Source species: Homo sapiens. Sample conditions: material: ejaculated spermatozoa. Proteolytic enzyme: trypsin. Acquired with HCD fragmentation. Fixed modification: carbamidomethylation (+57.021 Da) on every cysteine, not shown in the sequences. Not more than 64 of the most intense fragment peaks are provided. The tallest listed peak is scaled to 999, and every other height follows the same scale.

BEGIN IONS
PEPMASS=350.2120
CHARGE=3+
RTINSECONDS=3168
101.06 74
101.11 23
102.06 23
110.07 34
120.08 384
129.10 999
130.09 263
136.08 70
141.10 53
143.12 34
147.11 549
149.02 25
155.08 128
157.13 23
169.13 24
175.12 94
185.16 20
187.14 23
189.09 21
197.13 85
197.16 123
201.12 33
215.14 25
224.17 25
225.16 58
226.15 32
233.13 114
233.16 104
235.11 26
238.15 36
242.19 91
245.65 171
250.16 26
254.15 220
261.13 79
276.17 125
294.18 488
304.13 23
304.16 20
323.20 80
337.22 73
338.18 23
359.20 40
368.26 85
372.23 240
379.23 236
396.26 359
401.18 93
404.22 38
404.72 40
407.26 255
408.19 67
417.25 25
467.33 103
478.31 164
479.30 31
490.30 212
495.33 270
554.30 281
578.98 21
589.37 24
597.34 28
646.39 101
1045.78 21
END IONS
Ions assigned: a_1 101.11, imm F 120.08, y_1-H2O 129.10, y_1-NH3 130.09, y_1 147.11, int(PG) 155.08, b_2-H2O 224.17, b_2-NH3 225.16, int(M[Oxidation]L-CO) 233.13, b_2 242.19, int(PGV) 254.15, int(M[Oxidation]L) 261.13, y_2-H2O 276.17, y_2 294.18, int(GVM[Oxidation]) 304.13, a_4 368.26, y_7-CH4SO 2+ 372.23, b_4-NH3 379.23, b_4 396.26, int(PGVM[Oxidation]) 401.18, y_7 2+ 404.22, y_3 407.26, int(M[Oxidation]LF) 408.19, a_5 467.33, b_5-NH3 478.31, y_4-CH4SO 490.30, b_5 495.33, y_4 554.30, y_5-CH4SO 589.37, y_6-CH4SO 646.39
Best hit: KLPGVM[Oxidation]LFK [almost certain, 99%]
Molecular formula: C50H85N11O11S; Bond coverage: 6 of 8; Protein match: 1-phosphatidylinositol 4,5-bisphosphate phosphodiesterase zeta-1 (PLCZ1, Q86YW0); Taxon: Homo sapiens; Stretches of unproven order: K1-L2, P3-G4